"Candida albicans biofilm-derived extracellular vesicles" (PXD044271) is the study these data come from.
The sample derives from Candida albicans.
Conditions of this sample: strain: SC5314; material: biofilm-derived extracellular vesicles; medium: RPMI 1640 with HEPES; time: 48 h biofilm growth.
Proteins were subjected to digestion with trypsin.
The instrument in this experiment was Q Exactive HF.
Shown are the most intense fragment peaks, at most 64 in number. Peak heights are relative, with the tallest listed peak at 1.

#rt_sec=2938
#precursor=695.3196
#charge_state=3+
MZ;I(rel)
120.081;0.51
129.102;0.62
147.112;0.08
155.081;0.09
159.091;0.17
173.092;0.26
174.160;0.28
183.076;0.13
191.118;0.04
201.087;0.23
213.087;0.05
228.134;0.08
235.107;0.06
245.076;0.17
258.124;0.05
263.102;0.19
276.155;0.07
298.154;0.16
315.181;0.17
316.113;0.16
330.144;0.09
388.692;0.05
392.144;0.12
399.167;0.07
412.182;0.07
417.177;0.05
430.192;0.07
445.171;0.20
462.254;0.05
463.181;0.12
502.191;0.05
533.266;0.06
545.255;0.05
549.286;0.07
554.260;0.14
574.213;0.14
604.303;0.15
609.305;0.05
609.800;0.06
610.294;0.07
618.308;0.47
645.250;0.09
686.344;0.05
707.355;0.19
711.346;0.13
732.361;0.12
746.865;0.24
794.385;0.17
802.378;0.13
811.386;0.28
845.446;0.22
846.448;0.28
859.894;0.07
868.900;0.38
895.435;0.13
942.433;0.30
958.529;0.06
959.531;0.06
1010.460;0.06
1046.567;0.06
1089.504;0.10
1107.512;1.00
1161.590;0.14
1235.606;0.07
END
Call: EAFDEAWKPDTSGTSSVEK
Confidence in the match: 99%
Formula: C90H134N22O35; Monoisotopic mass: 2082.9382 Da; Mass error: -0.6 ppm; Matched intensity: 78%; Bonds covered: 15 of 18; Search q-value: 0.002; Protein's organism: Candida albicans; Termini: one end was not made by the enzyme; Residues whose order the peaks leave open: E1-A2, G13-T14, S16-V17
Matched peaks:
| m/z | ion |
|---|---|
| 147.112 | y1 |
| 276.155 | y2 |
| 462.254 | y4 |
| 549.286 | y5 |
| 707.355 | y7 |
| 794.385 | y8 |
| 895.435 | y9 |
| 1010.460 | y10 |
| 1107.512 | y11 |
| 554.260 | y11^2+ |
| 1235.606 | y12 |
| 618.308 | y12^2+ |
| 711.346 | y13^2+ |
| 746.865 | y14^2+ |
| 811.386 | y15^2+ |
| 868.900 | y16^2+ |
| 942.433 | y17^2+ |
| 201.087 | b2 |
| 463.181 | b4 |
| 129.102 | y1-18 |
| 388.692 | y8-18^2+ |
| 1089.504 | y11-18 |
| 545.255 | y11-18^2+ |
| 609.305 | y12-18^2+ |
| 609.800 | y12-17^2+ |
| 802.378 | y15-18^2+ |
| 859.894 | y16-18^2+ |
| 183.076 | b2-18 |
| 330.144 | b3-18 |
| 445.171 | b4-18 |
| 574.213 | b5-18 |
| 645.250 | b6-18 |
| 173.092 | a2 |
| 213.087 | int PD |
| 235.107 | int FD-28 |
| 245.076 | int DE |
| 258.124 | int AW |
| 263.102 | int FD |
| 315.181 | int WK |
| 316.113 | int DEA |
| 392.144 | int FDE |
| 502.191 | int DEAW |
| 120.081 | Imm-F |
| 159.091 | Imm-W |